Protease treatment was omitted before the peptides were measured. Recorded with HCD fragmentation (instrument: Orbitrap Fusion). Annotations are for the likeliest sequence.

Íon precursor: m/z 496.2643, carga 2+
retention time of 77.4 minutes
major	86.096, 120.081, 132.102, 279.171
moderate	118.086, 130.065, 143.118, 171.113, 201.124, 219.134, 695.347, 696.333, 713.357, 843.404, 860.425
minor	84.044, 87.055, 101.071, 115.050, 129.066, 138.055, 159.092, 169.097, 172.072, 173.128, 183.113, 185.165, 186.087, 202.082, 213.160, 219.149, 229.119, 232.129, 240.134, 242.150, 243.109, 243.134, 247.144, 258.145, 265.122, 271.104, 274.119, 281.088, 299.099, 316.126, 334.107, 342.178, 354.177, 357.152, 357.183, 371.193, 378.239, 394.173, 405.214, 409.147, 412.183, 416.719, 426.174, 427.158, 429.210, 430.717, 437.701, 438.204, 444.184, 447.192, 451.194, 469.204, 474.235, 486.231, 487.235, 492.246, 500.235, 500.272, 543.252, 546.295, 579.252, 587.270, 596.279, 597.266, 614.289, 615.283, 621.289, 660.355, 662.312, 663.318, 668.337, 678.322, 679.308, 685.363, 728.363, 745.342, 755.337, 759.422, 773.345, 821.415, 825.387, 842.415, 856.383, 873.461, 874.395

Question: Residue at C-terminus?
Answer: Leucine or isoleucine [L/I].

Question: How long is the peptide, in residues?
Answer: 10 amino acid residues.

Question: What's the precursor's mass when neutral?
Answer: Result 990.514 Da; calc: (m/z − 1.00728) × 2.

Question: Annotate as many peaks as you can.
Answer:
132.102 y1 +L
279.171 y2 +F
378.239 y3 +V
821.415 y8
171.113 b2 +GL
258.145 b3 +S
429.210 b5 +NG
486.231 b6 +G
614.289 b7 +Q
713.357 b8 +V
860.425 b9 +F
546.295 y5-NH3
240.134 b3-H2O
354.177 b4-H2O
412.183 b5-NH3
469.204 b6-NH3
596.279 b7-H2O
597.266 b7-NH3
695.347 b8-H2O
696.333 b8-NH3
842.415 b9-H2O
843.404 b9-NH3
143.118 a2
685.363 a8
115.050 int GG
172.072 int NG
173.128 int LS-CO
183.113 int LS-H2O
186.087 int GQ
201.124 int LS
202.082 int SN
219.149 int VF-CO
243.109 int GGQ
247.144 int VF
316.126 int SNGG
342.178 int GGQV
357.152 int NGGQ
84.044 immonium Q-NH3
86.096 immonium L/I
87.055 immonium N
101.071 immonium Q
120.081 immonium F

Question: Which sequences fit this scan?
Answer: {"GLSNGGQVFL": "firm"}

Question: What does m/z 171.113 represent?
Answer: The ion at m/z 171.113 is b2, corresponding to the first 2 residues (GL), charge 1+.

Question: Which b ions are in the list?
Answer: b2, b3, b5, b6, b7, b8 and b9.

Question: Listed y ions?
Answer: y1, y2, y3 and y8.